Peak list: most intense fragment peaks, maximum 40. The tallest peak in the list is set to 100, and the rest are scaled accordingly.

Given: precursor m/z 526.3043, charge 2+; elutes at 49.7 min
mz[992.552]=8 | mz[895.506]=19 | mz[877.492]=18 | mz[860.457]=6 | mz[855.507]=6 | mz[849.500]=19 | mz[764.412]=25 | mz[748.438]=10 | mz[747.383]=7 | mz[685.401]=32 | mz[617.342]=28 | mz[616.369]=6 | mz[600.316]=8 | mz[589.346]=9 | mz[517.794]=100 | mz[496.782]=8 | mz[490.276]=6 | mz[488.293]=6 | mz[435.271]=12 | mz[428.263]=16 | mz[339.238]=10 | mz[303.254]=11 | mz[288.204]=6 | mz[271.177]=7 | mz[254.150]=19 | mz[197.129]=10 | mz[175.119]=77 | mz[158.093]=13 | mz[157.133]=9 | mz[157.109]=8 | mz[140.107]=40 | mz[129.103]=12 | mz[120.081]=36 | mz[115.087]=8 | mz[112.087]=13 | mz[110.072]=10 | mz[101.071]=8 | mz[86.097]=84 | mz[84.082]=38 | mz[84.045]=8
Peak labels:
517.794 prec-17^2
86.097 imm L/I
175.119 y1
120.081 imm F
617.342 b4
764.412 b5
895.506 y6
849.500 a6
877.492 b6
112.087 imm R-17
158.093 y1-17
435.271 y3
748.438 y5
589.346 a4
84.045 imm E-18
600.316 b4-17
157.109 y1-18
271.177 y2-17
747.383 b5-17
860.457 b6-17
488.293 b3
288.204 y2
Peptide: RFK[+56.0262]EFLR
Match probability: 90%
Close rivals: none close
PTMs: propionylation on K3 | Mass error: -3.2 ppm | Backbone bonds with an ion: 6 of 6 | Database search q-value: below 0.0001 | Protein match: DNA replication licensing factor MCM5 (MCM5, P33992) | Protein's organism: Homo sapiens | Precursor neutral mass: 1050.594 Da | Order taken from the database: none

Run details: The sample was sourced from Homo sapiens. Digest: trypsin. Precursors were fragmented using HCD; instrument: Q Exactive HF.